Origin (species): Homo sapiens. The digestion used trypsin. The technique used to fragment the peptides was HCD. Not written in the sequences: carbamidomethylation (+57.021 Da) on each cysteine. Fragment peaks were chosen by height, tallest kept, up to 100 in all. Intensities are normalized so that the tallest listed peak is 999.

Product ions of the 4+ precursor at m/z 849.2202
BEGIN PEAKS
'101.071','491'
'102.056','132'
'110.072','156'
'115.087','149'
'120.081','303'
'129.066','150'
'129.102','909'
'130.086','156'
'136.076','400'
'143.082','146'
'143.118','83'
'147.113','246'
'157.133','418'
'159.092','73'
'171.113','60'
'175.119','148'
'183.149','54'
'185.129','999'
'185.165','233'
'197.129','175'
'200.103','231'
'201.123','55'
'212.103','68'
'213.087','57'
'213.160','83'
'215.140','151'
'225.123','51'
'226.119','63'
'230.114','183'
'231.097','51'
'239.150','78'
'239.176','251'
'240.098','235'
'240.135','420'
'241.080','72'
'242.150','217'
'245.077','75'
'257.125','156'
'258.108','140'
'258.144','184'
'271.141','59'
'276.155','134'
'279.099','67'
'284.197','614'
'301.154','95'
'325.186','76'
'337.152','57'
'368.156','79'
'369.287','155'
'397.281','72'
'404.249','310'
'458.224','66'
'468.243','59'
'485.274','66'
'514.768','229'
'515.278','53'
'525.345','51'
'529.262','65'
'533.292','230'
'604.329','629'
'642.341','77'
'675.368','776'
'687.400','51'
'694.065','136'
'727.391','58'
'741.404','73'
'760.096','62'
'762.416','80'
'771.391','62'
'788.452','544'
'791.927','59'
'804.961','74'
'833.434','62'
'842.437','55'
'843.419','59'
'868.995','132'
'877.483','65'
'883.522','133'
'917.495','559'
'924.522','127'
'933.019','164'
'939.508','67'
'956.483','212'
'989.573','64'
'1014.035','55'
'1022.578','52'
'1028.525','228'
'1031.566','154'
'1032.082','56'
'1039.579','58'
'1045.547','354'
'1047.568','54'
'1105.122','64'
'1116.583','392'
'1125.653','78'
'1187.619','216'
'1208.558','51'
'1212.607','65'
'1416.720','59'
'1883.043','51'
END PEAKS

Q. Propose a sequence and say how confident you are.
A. IAVLQKTELENKLQQQLTQAAQELAAEKEK
Est. probability: 99%

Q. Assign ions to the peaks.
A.
ion	m/z
imm(Q)	101.07
imm(E)	102.06
int(AA-CO)	115.09
y1-H2O	129.10
y1-NH3	130.09
int(AA)	143.08
int(AV-CO)	143.12
y1	147.11
a2	157.13
int(AV)	171.11
b2	185.13
int(VL-CO)	185.17
int(LT-H2O)	197.13
int(QA)	200.10
int(TQ-H2O)	212.10
int(TE-H2O)	213.09
int(VL)	213.16
int(LT)	215.14
int(TQ)	230.11
int(TE)	231.10
int(QE-H2O)	240.10
int(LQ)	242.15
int(QQ)	257.13
int(QE)	258.11
y2-H2O	258.14
int(QAA)	271.14
y2	276.16
b3	284.20
a4	369.29
b4	397.28
y3	404.25
int(AEKE)	458.22
int(LENK)	485.27
y9-NH3++	514.77
y4-H2O	515.28
b5	525.35
y4	533.29
y5	604.33
y6	675.37
b20+++	760.10
y7	788.45
b14++	804.96
b15++	869.00
b8	883.52
y8	917.50
b16-NH3++	924.52
b16++	933.02
b17++	989.57
y18++	1014.04
y9-NH3	1028.53
b18-NH3++	1031.57
y9	1045.55
y10	1116.58
b10	1125.65
y11	1187.62
y13	1416.72

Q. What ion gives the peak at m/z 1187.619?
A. The peak at m/z 1187.619 comes from y11, that is, the last 11 residues (AAQELAAEKEK), charge 1+.

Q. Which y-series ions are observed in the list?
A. y1, y2, y3, y4, y5, y6, y7, y8, y9, y10, y11, y13 and y18.

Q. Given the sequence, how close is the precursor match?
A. The calculated m/z equals 849.2202; accordingly, the error equals +0.1 ppm.

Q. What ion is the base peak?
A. Identity of m/z 185.129: b2 - the first 2 residues (IA), charge 1+.